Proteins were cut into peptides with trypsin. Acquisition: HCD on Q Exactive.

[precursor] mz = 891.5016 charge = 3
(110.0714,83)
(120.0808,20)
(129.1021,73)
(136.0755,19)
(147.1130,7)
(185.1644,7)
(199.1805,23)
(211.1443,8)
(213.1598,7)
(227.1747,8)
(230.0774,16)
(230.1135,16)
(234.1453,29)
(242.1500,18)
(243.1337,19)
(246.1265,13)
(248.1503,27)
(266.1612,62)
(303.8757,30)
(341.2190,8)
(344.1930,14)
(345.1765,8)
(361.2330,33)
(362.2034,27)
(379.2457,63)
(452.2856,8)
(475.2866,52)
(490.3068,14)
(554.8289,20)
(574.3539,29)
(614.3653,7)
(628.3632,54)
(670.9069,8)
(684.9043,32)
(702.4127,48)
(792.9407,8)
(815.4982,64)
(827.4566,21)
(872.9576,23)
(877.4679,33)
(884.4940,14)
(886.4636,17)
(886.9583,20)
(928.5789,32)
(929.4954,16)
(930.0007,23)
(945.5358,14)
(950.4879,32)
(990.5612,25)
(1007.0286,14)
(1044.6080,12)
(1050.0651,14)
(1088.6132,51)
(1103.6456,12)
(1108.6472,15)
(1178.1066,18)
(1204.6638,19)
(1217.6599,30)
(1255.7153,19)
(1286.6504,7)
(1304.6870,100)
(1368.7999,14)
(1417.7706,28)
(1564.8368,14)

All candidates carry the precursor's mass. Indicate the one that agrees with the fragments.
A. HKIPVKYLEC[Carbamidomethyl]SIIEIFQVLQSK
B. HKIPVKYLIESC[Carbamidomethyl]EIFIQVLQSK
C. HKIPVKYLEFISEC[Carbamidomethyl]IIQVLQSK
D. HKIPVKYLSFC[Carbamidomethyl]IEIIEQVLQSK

Selected: C, HKIPVKYLEFISEC[Carbamidomethyl]IIQVLQSK. b and y ion matches: 13 for A, 12 for B, 26 for C and 10 for D.

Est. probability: 99%
Annotation: 110.0714: H immonium; 120.0808: F immonium; 129.1021: y1-18; 136.0755: Y immonium; 147.1130: y1; 185.1644: internal VL-28; 199.1805: internal II-28; 211.1443: internal IP; 213.1598: internal VL; 227.1747: internal II; 234.1453: y2; 242.1500: internal IQ; 243.1337: internal LE; 248.1503: b2-18; 266.1612: b2; 341.2190: internal IQV; 344.1930: y3-18; 345.1765: y3-17; 361.2330: b3-18; 362.2034: y3; 379.2457: b3; 475.2866: y4; 490.3068: b8^2; 554.8289: b9^2; 574.3539: y5; 628.3632: b10^2; 684.9043: b11^2; 702.4127: y6; 792.9407: b13^2; 815.4982: y7; 872.9576: b14^2; 928.5789: y8; 929.4954: b15^2; 930.0007: b15^2 M+1; 1050.0651: b17^2; 1088.6132: y9; 1108.6472: b9; 1217.6599: y10; 1255.7153: b10; 1304.6870: y11; 1368.7999: b11; 1417.7706: y12; 1564.8368: y13